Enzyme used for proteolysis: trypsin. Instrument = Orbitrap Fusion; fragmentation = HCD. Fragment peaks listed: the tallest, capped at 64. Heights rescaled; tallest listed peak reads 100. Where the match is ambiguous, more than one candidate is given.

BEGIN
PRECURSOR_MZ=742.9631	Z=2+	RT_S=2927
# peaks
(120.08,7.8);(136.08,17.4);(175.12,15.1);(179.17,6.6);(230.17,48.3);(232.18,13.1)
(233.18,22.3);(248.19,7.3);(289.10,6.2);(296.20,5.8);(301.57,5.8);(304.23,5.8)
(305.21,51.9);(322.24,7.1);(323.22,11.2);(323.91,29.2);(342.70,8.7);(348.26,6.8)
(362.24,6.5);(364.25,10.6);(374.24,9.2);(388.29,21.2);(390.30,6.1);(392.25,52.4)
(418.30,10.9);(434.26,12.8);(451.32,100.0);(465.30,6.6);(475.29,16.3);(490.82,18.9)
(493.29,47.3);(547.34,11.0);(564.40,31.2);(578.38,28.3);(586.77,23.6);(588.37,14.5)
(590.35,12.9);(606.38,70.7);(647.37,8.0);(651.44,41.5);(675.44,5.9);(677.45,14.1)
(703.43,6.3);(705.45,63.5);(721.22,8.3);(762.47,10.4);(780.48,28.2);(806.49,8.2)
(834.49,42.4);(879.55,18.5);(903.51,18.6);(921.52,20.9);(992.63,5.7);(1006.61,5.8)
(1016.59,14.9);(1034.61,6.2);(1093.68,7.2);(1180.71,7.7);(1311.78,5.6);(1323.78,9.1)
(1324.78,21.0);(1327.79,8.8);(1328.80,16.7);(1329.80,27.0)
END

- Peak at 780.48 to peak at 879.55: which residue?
  Delta = 99.07; match: valine (V) (residue mass 99.07).

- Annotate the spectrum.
  305.21 = tag ion, 364.25 = a1, 392.25 = b1, 451.32 = y1, 465.30 = a2, 475.29 = b2-H2O, 493.29 = b2, 547.34 = y7++, 564.40 = y2, 578.38 = a3, 588.37 = b3-H2O, 606.38 = b3, 651.44 = y3, 677.45 = a4, 705.45 = b4, 762.47 = y4-H2O, 780.48 = y4, 806.49 = a5, 834.49 = b5, 879.55 = y5, 903.51 = b6-H2O, 921.52 = b6, 992.63 = y6, 1006.61 = a7, 1016.59 = b7-H2O, 1034.61 = b7, 1093.68 = y7

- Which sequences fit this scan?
  #1 [TMTpro]-STLVESLK[TMTpro] (prob. 0.99)